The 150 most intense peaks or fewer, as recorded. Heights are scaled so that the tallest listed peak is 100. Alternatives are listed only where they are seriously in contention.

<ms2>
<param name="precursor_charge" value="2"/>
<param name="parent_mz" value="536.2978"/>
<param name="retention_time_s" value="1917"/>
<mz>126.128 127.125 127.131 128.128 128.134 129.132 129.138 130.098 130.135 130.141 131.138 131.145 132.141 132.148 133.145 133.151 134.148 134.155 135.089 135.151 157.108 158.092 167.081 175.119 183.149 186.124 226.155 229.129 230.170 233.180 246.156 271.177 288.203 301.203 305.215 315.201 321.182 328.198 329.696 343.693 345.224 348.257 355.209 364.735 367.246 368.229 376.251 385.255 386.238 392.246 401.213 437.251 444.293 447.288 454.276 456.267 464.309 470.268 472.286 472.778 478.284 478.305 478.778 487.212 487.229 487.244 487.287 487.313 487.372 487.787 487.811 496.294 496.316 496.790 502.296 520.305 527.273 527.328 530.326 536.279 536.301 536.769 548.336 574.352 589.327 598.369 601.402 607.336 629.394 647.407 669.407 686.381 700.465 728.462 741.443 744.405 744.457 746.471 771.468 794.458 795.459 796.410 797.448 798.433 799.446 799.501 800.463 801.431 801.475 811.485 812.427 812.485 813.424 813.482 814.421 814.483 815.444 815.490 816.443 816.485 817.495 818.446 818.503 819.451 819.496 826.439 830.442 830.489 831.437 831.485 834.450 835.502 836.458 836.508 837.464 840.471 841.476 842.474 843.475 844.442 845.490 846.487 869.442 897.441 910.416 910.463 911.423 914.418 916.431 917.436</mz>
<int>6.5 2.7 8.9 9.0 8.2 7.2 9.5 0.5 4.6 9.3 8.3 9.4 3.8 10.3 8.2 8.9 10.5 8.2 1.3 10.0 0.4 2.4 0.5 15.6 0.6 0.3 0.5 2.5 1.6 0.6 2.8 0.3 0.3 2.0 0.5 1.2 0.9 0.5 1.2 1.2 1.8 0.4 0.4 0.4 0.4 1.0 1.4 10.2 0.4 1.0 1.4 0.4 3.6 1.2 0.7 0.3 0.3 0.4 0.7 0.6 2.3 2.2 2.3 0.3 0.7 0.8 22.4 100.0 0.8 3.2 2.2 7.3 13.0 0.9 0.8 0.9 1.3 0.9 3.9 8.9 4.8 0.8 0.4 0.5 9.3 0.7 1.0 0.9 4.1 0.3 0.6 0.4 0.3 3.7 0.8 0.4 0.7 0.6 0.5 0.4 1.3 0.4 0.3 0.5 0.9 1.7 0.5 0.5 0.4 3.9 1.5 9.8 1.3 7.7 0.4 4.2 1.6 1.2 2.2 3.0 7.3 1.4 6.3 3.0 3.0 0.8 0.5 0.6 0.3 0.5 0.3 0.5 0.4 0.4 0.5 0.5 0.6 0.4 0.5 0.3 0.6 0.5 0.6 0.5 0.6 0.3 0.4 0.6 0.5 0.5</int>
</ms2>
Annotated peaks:
- 175.12: y1
- 246.16: y2
- 345.22: y3
- 444.29: y4
- 376.25: b1
- 447.29: b2
- 826.44: b5
- 157.11: y1-H2O
- 158.09: y1-NH3
- 229.13: y2-NH3
- 328.20: y3-NH3
- 527.33: y5-H3PO4
- 598.37: y6-H3PO4
- 530.33: b3-H3PO4
- 629.39: b4-H3PO4
- 728.46: b5-H3PO4
- 799.50: b6-H3PO4
- 348.26: a1
- 487.31: prec-H3PO4++
- 536.30: prec++
- 305.22: tag ion
- 126.13: tag reporter
- 127.13: tag reporter
- 127.13: tag reporter
- 128.13: tag reporter
- 128.13: tag reporter
- 129.13: tag reporter
- 129.14: tag reporter
- 130.14: tag reporter
- 130.14: tag reporter
- 131.14: tag reporter
- 131.15: tag reporter
- 132.14: tag reporter
- 132.15: tag reporter
- 133.15: tag reporter
- 133.15: tag reporter
- 134.15: tag reporter
- 134.16: tag reporter
- 135.15: tag reporter
- 487.81: prec-H3PO4++ isotope
Suggested sequence: [+304.2071]-AAT[+79.9663]VVAR
Assignment confidence: 0.99
Modified residues: a TMTpro tag on the N-terminus and phosphorylation on T3
Theoretical neutral mass: 1070.5810 Da
Share of listed intensity explained: 61%
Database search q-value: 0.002

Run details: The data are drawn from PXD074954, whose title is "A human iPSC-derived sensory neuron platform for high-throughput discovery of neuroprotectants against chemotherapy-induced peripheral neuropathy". Sample from Homo sapiens. Conditions of this sample: run type: fraction series; extract: Fe-NTA phosphopeptide enrichment; fraction: 21. The protease used was trypsin. These are HCD spectra acquired on Orbitrap Ascend.